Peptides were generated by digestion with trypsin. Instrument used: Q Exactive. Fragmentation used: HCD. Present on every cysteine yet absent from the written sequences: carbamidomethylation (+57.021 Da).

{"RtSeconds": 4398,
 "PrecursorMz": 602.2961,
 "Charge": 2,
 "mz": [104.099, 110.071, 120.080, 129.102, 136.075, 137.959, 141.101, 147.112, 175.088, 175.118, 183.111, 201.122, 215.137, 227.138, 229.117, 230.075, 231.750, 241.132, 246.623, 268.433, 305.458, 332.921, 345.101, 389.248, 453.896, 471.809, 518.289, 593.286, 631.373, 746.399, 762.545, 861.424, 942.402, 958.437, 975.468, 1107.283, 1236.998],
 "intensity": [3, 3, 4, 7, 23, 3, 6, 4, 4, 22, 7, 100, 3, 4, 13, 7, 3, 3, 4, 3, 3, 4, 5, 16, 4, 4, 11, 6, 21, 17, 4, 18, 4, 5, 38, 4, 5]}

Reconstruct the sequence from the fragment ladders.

A neutral mass of 1202.578 Da follows from the precursor at m/z 602.2961 with charge 2+.

y ladder, read from the C-terminal end, beginning with water plus a proton (19.018):
y1 175.118: +156.100 = R
y3 389.248: +214.130 = a mass that would fit L/I + T
y4 518.289: +129.041 = E
y5 631.373: +113.084 = L/I
y6 746.399: +115.026 = D
y7 861.424: +115.025 = D
y8 975.468: +114.044 = N
From the end of the y ladder to the whole peptide (MH+): 228.12 = a mass that would fit D + L/I, or E + V

Together the steps give (228.12 Da)NDDLE(214.130 Da)R, with each open stretch written as its mass. Mass does not tell L from I, so L stands for either.

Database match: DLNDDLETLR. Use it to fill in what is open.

228.12 Da is DL, whose residues add up to 228.111.
214.130 Da is TL, whose residues add up to 214.132.
Peptide mass: 1202.578 Da (calculated).

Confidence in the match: 0.99
Fragment assignments: y1 175.118, a2 201.122, int. TL 215.137, b2 229.117, int. ND 230.075, int. NDD 345.101, y3 389.248, y4 518.289, p-H2O²⁺ 593.286, y5 631.373, y6 746.399, y7 861.424, y8-NH3 958.437, y8 975.468